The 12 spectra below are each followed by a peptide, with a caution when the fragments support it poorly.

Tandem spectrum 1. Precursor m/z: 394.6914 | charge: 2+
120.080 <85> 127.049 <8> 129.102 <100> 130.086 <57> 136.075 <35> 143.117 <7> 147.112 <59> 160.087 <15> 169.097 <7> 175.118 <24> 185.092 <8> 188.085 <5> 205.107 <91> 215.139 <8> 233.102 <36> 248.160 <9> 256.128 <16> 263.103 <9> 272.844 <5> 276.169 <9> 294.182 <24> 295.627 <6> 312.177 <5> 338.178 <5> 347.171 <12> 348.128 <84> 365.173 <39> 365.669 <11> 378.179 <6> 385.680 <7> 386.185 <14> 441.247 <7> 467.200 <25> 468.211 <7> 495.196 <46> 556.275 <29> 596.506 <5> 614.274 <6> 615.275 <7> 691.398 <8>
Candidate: no reliable match

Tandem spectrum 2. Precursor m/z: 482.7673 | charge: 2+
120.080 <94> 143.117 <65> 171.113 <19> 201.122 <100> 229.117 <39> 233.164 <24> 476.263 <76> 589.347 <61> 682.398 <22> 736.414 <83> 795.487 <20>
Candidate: DLFIGLMR
Assignment confidence: high
Elemental formula: C44H73N11O11S
Taxon: Caenorhabditis elegans
Residues whose order the peaks leave open: D1-L2, G5-R8
Interpreted peaks: 120.080 immonium F, 143.117 internal IG-CO, 171.113 internal IG, 201.122 a2, 229.117 b2, 476.263 y4, 589.347 y5, 736.414 y6

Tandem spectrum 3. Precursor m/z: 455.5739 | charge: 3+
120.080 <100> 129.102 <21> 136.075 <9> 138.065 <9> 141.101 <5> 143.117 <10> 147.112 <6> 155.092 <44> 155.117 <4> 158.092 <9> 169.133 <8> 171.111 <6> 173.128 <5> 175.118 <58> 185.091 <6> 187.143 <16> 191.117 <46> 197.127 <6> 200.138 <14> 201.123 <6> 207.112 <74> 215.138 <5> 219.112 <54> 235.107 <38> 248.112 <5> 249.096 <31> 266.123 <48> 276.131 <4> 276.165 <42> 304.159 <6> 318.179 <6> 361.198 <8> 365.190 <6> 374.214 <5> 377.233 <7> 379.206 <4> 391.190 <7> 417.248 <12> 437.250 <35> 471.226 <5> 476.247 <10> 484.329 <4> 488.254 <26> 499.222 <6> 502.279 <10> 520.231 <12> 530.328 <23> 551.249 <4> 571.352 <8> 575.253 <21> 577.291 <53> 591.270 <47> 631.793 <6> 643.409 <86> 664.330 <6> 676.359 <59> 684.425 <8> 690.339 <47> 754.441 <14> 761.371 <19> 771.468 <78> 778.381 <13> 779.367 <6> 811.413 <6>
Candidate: NIHIGENVNQAR
Assignment confidence: moderate
Interpreted peaks: 158.092 y1-NH3, 175.118 y1, 200.138 a2, 365.190 b3, 374.214 y3, 471.226 y4-NH3, 488.254 y4, 664.330 b6, 778.381 b7

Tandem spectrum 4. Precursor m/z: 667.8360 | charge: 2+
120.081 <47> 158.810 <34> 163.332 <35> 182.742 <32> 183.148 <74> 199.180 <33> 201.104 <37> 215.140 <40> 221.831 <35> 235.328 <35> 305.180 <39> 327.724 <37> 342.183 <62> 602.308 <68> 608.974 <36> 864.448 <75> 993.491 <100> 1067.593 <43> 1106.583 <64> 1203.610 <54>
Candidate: MPIESVIEMTGK
Assignment confidence: high
Elemental formula: C57H99N13O19S2
Taxon: Caenorhabditis elegans
Residues whose order the peaks leave open: S5-M9, T10-K12
Interpreted peaks: 201.104 a2, 305.180 y3, 342.183 b3, 602.308 y11 2+, 864.448 y8, 993.491 y9, 1106.583 y10, 1203.610 y11

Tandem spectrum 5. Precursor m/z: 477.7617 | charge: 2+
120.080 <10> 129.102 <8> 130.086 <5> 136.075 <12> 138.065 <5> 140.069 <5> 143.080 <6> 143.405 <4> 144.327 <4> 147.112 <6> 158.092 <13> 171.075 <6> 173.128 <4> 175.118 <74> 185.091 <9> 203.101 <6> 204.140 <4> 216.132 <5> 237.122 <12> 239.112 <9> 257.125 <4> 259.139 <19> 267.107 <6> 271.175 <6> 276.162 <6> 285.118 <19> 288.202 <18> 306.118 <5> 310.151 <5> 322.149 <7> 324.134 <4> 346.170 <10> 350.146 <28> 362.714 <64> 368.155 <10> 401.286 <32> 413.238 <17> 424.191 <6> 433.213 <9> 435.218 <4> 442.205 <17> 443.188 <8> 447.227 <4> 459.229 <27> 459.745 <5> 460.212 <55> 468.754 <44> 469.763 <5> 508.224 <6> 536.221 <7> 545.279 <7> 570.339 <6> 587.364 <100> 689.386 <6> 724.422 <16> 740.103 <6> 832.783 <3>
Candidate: ETHWILR
Assignment confidence: very high
Elemental formula: C44H67N13O11
Taxon: Caenorhabditis elegans
Residues whose order the peaks leave open: none
Interpreted peaks: 158.092 y1-NH3, 175.118 y1, 203.101 a2, 239.112 internal TH, 271.175 y2-NH3, 288.202 y2, 350.146 b3-H2O, 362.714 y5 2+, 368.155 b3, 401.286 y3, 413.238 y6 2+, 468.754 prec-H2O 2+, 536.221 b4-H2O, 570.339 y4-NH3, 587.364 y4, 724.422 y5

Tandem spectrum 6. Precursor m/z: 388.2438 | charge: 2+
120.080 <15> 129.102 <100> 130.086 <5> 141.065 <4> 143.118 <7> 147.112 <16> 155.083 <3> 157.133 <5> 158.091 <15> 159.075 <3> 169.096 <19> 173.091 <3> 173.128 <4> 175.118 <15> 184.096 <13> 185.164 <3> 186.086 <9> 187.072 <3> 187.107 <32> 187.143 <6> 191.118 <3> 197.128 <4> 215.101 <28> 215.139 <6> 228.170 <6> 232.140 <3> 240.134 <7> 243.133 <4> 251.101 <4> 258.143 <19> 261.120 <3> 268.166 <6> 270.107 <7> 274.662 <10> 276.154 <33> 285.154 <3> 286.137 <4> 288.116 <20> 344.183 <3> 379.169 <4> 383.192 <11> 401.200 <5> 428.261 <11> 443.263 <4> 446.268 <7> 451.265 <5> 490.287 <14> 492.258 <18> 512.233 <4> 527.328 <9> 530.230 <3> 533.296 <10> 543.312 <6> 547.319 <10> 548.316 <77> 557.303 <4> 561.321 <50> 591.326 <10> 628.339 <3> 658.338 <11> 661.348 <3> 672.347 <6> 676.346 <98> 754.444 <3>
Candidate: no peptide assigned

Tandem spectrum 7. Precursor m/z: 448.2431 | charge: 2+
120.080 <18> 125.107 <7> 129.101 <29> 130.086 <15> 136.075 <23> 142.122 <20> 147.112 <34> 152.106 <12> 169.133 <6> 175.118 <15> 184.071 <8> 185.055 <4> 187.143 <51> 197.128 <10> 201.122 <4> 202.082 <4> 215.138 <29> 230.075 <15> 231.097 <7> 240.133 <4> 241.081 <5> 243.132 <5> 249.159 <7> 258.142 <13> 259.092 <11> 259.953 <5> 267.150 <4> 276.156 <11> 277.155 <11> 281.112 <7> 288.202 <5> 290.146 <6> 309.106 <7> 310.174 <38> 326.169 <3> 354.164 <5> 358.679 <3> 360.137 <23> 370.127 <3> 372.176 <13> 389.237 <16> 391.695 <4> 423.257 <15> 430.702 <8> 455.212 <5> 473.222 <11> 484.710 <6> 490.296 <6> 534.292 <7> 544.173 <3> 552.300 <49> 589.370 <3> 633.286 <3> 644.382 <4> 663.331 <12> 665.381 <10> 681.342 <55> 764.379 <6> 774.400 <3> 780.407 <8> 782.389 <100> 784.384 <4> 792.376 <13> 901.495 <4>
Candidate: LTEELYK
Assignment confidence: very high
Elemental formula: C41H66N8O14
Residues whose order the peaks leave open: none
Interpreted peaks: 129.101 y1-H2O, 130.086 y1-NH3, 136.075 immonium Y, 147.112 y1, 187.143 a2, 197.128 b2-H2O, 215.138 b2, 231.097 internal TE, 241.081 internal EE-H2O, 243.132 internal EL, 249.159 internal LY-CO, 259.092 internal EE, 277.155 internal LY, 310.174 y2, 326.169 b3-H2O, 354.164 internal EEL-H2O, 360.137 internal TEE, 372.176 internal EEL, 391.695 y6 2+, 423.257 y3, 455.212 b4-H2O, 473.222 b4, 534.292 y4-H2O, 552.300 y4, 663.331 y5-H2O, 681.342 y5, 764.379 y6-H2O, 782.389 y6

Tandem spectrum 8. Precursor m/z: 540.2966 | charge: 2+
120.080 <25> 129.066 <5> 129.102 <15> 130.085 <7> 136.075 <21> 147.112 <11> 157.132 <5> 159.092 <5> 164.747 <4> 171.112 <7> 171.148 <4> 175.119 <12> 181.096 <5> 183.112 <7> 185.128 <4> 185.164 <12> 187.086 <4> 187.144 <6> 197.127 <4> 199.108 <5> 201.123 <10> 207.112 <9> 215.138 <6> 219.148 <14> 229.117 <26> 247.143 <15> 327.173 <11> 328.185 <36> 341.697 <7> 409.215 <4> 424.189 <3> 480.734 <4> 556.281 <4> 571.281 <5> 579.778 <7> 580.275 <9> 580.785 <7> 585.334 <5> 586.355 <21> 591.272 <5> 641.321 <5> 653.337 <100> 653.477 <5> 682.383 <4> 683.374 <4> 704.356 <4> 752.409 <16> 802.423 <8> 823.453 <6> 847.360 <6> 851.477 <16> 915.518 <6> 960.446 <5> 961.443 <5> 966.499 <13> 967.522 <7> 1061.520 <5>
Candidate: IDVVPFYAR
Assignment confidence: very high
Elemental formula: C52H78N12O13
Taxon: Caenorhabditis elegans
Residues whose order the peaks leave open: Y7-A8
Interpreted peaks: 120.080 immonium F, 136.075 immonium Y, 175.119 y1, 197.127 internal VP, 201.123 a2, 229.117 b2, 327.173 y5 2+, 328.185 b3, 409.215 y3, 556.281 y4, 653.337 y5, 752.409 y6, 851.477 y7, 966.499 y8

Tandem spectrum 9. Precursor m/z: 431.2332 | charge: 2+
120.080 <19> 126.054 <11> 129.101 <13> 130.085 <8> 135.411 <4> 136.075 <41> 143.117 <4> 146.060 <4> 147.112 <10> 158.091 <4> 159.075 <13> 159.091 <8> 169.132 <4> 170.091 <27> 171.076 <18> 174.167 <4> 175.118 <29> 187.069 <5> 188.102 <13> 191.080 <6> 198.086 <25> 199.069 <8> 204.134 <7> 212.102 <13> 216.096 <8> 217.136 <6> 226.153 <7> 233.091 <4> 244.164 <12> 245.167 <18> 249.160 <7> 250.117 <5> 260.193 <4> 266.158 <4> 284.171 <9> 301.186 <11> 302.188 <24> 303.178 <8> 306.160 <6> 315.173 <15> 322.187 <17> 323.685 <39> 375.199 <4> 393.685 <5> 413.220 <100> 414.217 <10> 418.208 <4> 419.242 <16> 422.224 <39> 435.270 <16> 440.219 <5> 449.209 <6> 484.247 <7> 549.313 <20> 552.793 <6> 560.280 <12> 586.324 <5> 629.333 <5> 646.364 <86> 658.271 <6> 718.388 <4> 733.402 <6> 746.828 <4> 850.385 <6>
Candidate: QSPNLFR
Assignment confidence: very high
Elemental formula: C38H60N12O11
Taxon: Caenorhabditis elegans
Residues whose order the peaks leave open: none
Interpreted peaks: 120.080 immonium F, 158.091 y1-NH3, 175.118 y1, 188.102 a2, 198.086 b2-H2O, 199.069 b2-NH3, 216.096 b2, 315.173 y5-NH3 2+, 322.187 y2, 323.685 y5 2+, 375.199 internal NLF, 422.224 prec-H2O 2+, 435.270 y3, 549.313 y4, 629.333 y5-NH3, 646.364 y5, 733.402 y6

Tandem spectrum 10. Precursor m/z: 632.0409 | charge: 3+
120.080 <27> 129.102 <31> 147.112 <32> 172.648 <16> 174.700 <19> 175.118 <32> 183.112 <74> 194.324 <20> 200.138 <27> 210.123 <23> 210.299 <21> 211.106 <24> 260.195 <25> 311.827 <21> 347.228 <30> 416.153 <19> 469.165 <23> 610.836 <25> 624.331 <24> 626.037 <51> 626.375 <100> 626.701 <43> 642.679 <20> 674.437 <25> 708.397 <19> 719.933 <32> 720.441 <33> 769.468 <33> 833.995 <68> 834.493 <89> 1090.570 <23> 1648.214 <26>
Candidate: QVEVLRPGNNITLISIK
Assignment confidence: high
Elemental formula: C84H148N24O25
Taxon: Caenorhabditis elegans
Residues whose order the peaks leave open: Q1-V2, L5-I11, T12-I14
Interpreted peaks: 129.102 y1-H2O, 147.112 y1, 200.138 a2, 210.123 b2-H2O, 211.106 b2-NH3, 260.195 y2, 347.228 y3, 610.836 b11 2+, 626.037 prec-H2O 3+, 626.375 prec-NH3 3+, 674.437 y6, 708.397 b6-NH3, 719.933 y13 2+, 769.468 y14 2+, 833.995 y15 2+, 834.493 y15 2+ isotope, 1090.570 b10-NH3

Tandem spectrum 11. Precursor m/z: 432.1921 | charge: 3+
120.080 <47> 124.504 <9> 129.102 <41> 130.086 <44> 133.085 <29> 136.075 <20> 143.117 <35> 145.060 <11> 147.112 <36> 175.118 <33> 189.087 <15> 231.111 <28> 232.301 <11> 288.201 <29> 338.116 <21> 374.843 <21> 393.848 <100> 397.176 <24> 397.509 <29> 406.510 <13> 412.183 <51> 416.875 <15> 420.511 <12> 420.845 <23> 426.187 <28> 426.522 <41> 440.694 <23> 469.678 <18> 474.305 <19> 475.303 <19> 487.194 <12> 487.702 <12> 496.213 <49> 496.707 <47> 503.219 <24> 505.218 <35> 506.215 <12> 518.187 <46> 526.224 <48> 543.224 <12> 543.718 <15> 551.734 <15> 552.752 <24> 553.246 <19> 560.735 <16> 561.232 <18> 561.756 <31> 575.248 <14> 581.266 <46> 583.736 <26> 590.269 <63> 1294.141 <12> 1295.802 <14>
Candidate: no confident match

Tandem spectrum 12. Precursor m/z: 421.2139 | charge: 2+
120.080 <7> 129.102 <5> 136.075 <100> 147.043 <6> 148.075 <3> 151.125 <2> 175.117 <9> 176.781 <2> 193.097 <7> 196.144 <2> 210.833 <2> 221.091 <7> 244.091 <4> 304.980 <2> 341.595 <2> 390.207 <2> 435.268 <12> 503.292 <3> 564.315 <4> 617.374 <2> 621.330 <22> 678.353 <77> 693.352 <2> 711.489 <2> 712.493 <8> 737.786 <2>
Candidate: YGGEFIR
Assignment confidence: high
Elemental formula: C39H56N10O11
Taxon: Caenorhabditis elegans
Residues whose order the peaks leave open: F5-I6
Interpreted peaks: 120.080 immonium F, 136.075 immonium Y, 175.117 y1, 193.097 a2, 221.091 b2, 244.091 internal GGE, 435.268 y3, 564.315 y4, 621.330 y5, 678.353 y6

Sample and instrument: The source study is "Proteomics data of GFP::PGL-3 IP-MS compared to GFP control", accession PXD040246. Sampled organism(s): Caenorhabditis elegans. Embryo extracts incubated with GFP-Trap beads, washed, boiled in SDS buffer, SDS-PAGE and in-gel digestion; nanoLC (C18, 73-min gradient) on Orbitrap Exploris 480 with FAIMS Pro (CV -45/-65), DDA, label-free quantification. Conditions of this sample: material: embryos; treatment: heat stress (26 °C); extract: GFP-Trap immunoprecipitation. The proteins had been digested by trypsin. Instrument and fragmentation method: Orbitrap Exploris 480, HCD.